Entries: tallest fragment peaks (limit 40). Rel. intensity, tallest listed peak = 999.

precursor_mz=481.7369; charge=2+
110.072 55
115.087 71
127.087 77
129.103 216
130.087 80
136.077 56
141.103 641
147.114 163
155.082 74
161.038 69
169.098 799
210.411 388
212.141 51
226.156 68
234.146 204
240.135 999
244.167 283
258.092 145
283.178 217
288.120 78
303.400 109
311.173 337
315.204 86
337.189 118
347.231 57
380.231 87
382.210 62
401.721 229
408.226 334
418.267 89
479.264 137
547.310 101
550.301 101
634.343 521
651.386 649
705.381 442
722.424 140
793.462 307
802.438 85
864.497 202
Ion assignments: 147.114 (y1); 234.146 (y2); 347.231 (y3); 418.267 (y4); 547.310 (y5); 634.343 (y6); 705.381 (y7); 802.438 (y8); 401.721 (y8^2); 161.038 (b2); 258.092 (b3); 129.103 (y1-18); 130.087 (y1-17); 288.120 (internal ASE)
Peptide call: CGPASEALSK
ID confidence: secure
Mods: none; Precursor mass error: +5.6 ppm; Share of listed intensity explained: 28%; Bonds covered: 8 of 9; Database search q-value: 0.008; Protein's organism: Drosophila melanogaster; Precursor neutral mass: 961.459 Da; Order not shown by the fragments: C1-G2

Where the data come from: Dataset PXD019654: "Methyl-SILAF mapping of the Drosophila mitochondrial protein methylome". The biological material was derived from Drosophila melanogaster. The digesting enzyme was trypsin. Fragmentation was carried out by HCD.